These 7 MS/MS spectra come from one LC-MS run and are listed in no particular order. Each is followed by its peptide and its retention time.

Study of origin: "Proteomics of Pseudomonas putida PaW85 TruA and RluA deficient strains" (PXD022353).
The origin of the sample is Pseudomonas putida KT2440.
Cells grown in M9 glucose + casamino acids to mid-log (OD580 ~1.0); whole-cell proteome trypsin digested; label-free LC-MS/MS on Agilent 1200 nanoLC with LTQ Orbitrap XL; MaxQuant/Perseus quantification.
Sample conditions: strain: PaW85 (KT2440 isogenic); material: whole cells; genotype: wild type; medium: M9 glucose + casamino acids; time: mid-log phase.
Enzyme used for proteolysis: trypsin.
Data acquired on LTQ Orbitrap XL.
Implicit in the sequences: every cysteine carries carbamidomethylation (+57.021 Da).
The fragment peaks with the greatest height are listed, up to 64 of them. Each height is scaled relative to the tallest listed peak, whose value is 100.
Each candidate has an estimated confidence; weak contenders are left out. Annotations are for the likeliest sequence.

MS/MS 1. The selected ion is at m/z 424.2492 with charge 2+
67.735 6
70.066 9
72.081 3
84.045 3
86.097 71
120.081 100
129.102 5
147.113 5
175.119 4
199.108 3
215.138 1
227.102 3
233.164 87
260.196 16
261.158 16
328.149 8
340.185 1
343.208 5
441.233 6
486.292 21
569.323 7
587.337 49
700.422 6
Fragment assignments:
147.113 → y_1+ +K
260.196 → y_2+ +L
486.292 → y_4+ +PE
587.337 → y_5+ +T
700.422 → y_6+ +I
261.158 → b_2+ +FI
129.102 → y_1-H2O+
569.323 → y_5-H2O+
233.164 → a_2+
199.108 → internal TP
215.138 → internal IT
227.102 → internal PE
328.149 → internal TPE
340.185 → internal PEL
441.233 → internal ITPE
70.066 → P immonium
84.045 → E-H2O immonium
86.097 → L/I immonium
120.081 → F immonium
Best match: FITPELK (99%)
tR = 110.1 min

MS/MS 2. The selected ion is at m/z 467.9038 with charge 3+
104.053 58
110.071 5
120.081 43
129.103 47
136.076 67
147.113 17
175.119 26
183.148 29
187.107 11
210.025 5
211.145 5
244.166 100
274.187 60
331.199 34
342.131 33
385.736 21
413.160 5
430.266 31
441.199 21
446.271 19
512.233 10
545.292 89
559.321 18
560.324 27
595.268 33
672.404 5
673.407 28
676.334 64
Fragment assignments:
147.113 → y_1+ +K
244.166 → y_2+ +P
331.199 → y_3+ +S
430.266 → y_4+ +V
545.292 → y_5+ +D
676.334 → y_6+ +M
512.233 → b_5+
129.103 → y_1-H2O+
595.268 → b_6-H2O+
187.107 → internal VS
342.131 → internal PED
441.199 → internal PEDV
104.053 → M immonium
Best match: APEDVTLMDVSPK (99%)
tR = 130.0 min

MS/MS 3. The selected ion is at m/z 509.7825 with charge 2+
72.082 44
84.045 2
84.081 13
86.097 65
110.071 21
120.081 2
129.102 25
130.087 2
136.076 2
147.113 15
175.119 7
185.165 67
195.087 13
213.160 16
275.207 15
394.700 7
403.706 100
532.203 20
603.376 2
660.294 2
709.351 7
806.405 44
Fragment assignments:
147.113 → y_1+ +K
275.207 → y_2+ +K
709.351 → y_6+
806.405 → y_7+ +P
403.706 → y_7++
213.160 → b_2+ +LV
129.102 → y_1-H2O+
130.087 → y_1-NH3+
394.700 → y_7-H2O++
185.165 → a_2+
532.203 → internal PGDFD
660.294 → internal PGDFDK
72.082 → V immonium
84.081 → K-NH3 immonium
86.097 → L/I immonium
120.081 → F immonium
Best match: LVPGDFDKK (98%)
tR = 69.5 min

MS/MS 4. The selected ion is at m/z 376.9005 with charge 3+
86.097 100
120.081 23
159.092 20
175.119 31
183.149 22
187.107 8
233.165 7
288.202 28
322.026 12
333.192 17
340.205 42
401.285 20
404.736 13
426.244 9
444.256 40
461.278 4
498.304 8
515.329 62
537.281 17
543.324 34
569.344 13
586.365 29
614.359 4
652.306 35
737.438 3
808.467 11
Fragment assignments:
175.119 → y_1+ +R
288.202 → y_2+ +L
401.285 → y_3+ +L
515.329 → y_4+ +N
586.365 → y_5+ +A
444.256 → b_4+
543.324 → b_5+ +V
614.359 → b_6+ +A
498.304 → y_4-NH3+
569.344 → y_5-NH3+
426.244 → b_4-H2O+
86.097 → L/I immonium
Best match: SRVTVANLLR (99%)
tR = 111.9 min

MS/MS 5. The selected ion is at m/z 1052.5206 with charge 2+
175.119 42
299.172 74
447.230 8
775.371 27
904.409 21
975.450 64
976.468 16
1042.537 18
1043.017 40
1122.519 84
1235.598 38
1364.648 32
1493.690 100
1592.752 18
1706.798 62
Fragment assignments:
175.119 → y_1+ +R
447.230 → y_4+ +GQS
775.371 → y_7+ +EQA
904.409 → y_8+ +E
975.450 → y_9+ +A
1122.519 → y_10+ +F
1235.598 → y_11+ +L
1364.648 → y_12+ +E
1493.690 → y_13+ +E
1592.752 → y_14+ +V
1706.798 → y_15+ +N
299.172 → b_3+ +ALN
Best match: ALNVNVEELFAEEQAGQSR (99%)
tR = 196.9 min

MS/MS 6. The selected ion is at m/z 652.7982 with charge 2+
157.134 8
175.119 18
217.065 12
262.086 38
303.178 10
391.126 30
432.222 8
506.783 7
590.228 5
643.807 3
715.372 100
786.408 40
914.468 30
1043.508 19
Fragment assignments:
175.119 → y_1+ +R
303.178 → y_2+ +Q
432.222 → y_3+ +E
715.372 → y_6+ +PSV
786.408 → y_7+ +A
914.468 → y_8+ +Q
1043.508 → y_9+ +E
262.086 → b_2+ +M(+15.99)N
391.126 → b_3+ +E
590.228 → b_5+ +QA
Best match: M(+15.99)NEQAPSVEQR (99%)
tR = 40.6 min

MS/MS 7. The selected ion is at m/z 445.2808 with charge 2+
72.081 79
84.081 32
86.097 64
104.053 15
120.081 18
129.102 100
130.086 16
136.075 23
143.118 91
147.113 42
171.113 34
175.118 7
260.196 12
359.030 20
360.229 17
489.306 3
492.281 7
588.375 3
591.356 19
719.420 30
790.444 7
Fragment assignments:
147.113 → y_1+ +K
260.196 → y_2+ +L
492.281 → y_4+ +TM
591.356 → y_5+ +V
360.229 → y_6++ +K
171.113 → b_2+ +GL
129.102 → y_1-H2O+
130.086 → y_1-NH3+
143.118 → a_2+
72.081 → V immonium
84.081 → K-NH3 immonium
86.097 → L/I immonium
104.053 → M immonium
Best match: GLKVTMLK (99%)
tR = 82.7 min